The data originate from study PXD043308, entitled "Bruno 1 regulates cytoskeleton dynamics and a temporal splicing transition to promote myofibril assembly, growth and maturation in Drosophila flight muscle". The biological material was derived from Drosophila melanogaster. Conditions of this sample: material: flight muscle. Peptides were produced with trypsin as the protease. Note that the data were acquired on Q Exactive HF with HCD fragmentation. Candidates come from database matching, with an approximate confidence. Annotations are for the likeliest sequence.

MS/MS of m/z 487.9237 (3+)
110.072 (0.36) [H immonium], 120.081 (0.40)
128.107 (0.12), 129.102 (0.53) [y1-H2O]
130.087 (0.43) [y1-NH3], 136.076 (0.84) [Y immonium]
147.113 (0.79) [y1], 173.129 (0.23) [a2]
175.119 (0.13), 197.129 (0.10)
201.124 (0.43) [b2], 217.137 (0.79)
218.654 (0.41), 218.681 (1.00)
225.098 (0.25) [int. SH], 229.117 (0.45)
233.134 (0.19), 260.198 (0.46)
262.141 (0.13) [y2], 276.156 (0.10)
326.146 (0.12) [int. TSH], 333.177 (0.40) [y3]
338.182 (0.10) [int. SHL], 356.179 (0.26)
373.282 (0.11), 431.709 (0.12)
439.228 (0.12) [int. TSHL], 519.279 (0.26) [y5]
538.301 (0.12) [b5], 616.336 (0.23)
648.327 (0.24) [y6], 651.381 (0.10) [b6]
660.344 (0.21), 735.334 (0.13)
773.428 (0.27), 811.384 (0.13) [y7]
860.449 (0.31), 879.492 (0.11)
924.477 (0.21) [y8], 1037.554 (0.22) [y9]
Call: VTSHLLYESVADK, probability 99%
Calculated mass: 1460.7511 Da
Mass error: -1.3 ppm
Cleavages seen: 9 of 12
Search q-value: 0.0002
Protein: Ubiquinol-cytochrome c reductase complex assembly factor 1 (Uqcc1, Q9VRZ7)
Taxon: Drosophila melanogaster
Observed mass: 1460.749 Da